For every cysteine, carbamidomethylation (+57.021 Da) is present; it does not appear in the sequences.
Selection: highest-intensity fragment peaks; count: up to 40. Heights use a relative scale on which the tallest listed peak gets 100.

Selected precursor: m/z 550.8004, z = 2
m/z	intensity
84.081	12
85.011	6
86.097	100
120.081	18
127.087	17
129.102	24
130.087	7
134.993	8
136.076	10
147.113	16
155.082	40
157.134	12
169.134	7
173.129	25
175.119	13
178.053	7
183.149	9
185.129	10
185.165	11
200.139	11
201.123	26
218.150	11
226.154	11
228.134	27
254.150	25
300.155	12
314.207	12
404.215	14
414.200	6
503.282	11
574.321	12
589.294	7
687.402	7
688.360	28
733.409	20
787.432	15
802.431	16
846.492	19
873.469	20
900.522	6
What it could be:
* (+43.01)-AIADLAVGEAK	highly likely, 85%
* none of these	less likely, 15%
PTMs: carbamylation on the N-terminus; Molecular formula: C47H81N13O17; Monoisotopic mass: 1099.5873 Da; Organism: Saccharomyces cerevisiae; Order not shown by the fragments: A1-I2, G8-E9
Fragment matches:
84.081	12	immonium K-NH3
85.011	6	unassigned
86.097	100	immonium L/I
120.081	18	unassigned
127.087	17	unassigned
129.102	24	y1-H2O
130.087	7	y1-NH3
134.993	8	unassigned
136.076	10	unassigned
147.113	16	y1
155.082	40	unassigned
157.134	12	int(IA-CO)
169.134	7	unassigned
173.129	25	unassigned
175.119	13	unassigned
178.053	7	unassigned
183.149	9	unassigned
185.129	10	int(IA)
185.165	11	unassigned
200.139	11	a2
201.123	26	y2-NH3
218.150	11	y2
226.154	11	unassigned
228.134	27	b2
254.150	25	unassigned
300.155	12	int(IAD)
314.207	12	unassigned
404.215	14	y4
414.200	6	b4
503.282	11	y5
574.321	12	y6
589.294	7	unassigned
687.402	7	y7
688.360	28	unassigned
733.409	20	unassigned
787.432	15	unassigned
802.431	16	y8
846.492	19	unassigned
873.469	20	y9
900.522	6	unassigned

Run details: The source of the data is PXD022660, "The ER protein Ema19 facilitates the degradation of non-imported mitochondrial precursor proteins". The study's record names Chlamydomonas reinhardtii and Saccharomyces cerevisiae. Sample conditions: material: cell lysate; medium: full medium with 2% glucose; extract: GFP-Trap co-immunoprecipitation, on-bead tryptic digest. Digestion was done with trypsin. Acquired on Q Exactive HF. The peak lists were processed by MaxQuant, which moves fragments of known charge to their 1+ m/z.